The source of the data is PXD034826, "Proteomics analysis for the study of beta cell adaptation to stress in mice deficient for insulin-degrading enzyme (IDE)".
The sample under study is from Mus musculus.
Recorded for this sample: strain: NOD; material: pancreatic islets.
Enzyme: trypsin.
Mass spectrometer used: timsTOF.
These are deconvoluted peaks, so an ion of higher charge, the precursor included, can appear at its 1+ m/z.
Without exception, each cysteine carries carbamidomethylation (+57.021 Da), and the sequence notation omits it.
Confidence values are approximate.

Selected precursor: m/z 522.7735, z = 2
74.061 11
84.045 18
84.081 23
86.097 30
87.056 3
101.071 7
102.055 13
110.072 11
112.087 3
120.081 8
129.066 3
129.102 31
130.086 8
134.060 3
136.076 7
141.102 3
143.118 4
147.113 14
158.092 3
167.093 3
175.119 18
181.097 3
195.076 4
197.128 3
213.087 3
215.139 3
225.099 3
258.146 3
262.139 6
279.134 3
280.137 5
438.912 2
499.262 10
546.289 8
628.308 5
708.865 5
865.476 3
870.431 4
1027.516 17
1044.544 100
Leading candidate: RINDEIER
Conf.: 85%
Modified residues: none | Calculated monoisotopic mass: 1043.5360 Da | Error: -3.4 ppm | Bonds covered: 3 of 7 | From protein: Guanine nucleotide-binding protein G(q) subunit alpha (Gnaq, P21279) | Location: 20-27 | Organism: Mus musculus | Precursor neutral mass: 1043.532 Da | Order not fixed by the main ion series: R1-D4, I6-E7
Fragment annotation:
74.061 11 ?
84.045 18 imm E-H2O
84.081 23 ?
86.097 30 imm L/I
87.056 3 imm N
101.071 7 ?
102.055 13 imm E
110.072 11 ?
112.087 3 imm R-NH3
120.081 8 ?
129.066 3 ?
129.102 31 ?
130.086 8 ?
134.060 3 ?
136.076 7 ?
141.102 3 ?
143.118 4 ?
147.113 14 ?
158.092 3 y(1)-NH3
167.093 3 ?
175.119 18 y(1)
181.097 3 ?
195.076 4 ?
197.128 3 ?
213.087 3 ?
215.139 3 ?
225.099 3 ?
258.146 3 ?
262.139 6 ?
279.134 3 ?
280.137 5 ?
438.912 2 ?
499.262 10 b(4)
546.289 8 y(4)
628.308 5 b(5)
708.865 5 ?
865.476 3 ?
870.431 4 b(7)
1027.516 17 ?
1044.544 100 prec